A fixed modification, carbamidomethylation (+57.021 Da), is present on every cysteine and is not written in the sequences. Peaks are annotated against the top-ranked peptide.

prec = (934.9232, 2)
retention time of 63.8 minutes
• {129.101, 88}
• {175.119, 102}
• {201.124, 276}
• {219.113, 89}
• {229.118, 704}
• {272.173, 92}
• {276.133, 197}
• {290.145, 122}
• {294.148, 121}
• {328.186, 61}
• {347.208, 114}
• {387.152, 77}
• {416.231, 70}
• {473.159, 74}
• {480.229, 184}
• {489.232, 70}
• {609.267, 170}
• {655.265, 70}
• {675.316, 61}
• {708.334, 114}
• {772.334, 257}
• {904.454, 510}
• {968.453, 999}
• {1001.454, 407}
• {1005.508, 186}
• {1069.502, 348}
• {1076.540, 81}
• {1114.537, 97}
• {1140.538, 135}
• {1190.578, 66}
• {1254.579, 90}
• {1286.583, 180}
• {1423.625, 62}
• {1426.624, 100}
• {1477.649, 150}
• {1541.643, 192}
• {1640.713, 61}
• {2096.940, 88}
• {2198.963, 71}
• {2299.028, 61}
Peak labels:
- y1-H2O, 129.101
- a2, 201.124
- b2, 229.118
- y2, 294.148
- b3, 328.186
- int VN[Deamidated]GD, 387.152
- y3-CH4SO, 416.231
- y3, 480.229
- int PVYE, 489.232
- y4, 609.267
- int PVYEW, 675.316
- y5-CH4SO, 708.334
- y5, 772.334
- y7-CH4SO, 904.454
- y7, 968.453
- y8-CH4SO, 1005.508
- y8, 1069.502
- y9-CH4SO, 1076.540
- y9, 1140.538
- y10-CH4SO, 1190.578
- y10, 1254.579
- y12, 1426.624
- y13-CH4SO, 1477.649
- y13, 1541.643
- y14, 1640.713
What it could be: {"VEVN[Deamidated]GDNATPVYEWM[Oxidation]K": 0.98}
Modifications: deamidation on N4 and oxidation on M15 | Monoisotopic mass: 1867.8298 Da | Explained intensity: 74% | Backbone bonds with an ion: 11 of 15 | Protein: Glutathione peroxidase (SMACR_06594, A0A8S8ZXK0) | Observed mass: 1867.832 Da | Order not fixed by the main ion series: V1-E2, G5-D6, P10-V11, M15-K16

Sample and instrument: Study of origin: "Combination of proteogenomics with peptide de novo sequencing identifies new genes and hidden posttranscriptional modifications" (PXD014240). The specimen is from Sordaria macrospora. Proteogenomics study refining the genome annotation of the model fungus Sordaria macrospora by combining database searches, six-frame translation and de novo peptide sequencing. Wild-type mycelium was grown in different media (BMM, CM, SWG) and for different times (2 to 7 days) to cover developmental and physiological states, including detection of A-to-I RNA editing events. Sample conditions: strain: R19027 (wild type); genotype: wild type; genome: PRJNA391581; material: mycelium; time: 7 days; medium: BMM liquid medium; method: trypsin digestion, pH 8. The digest was prepared with trypsin.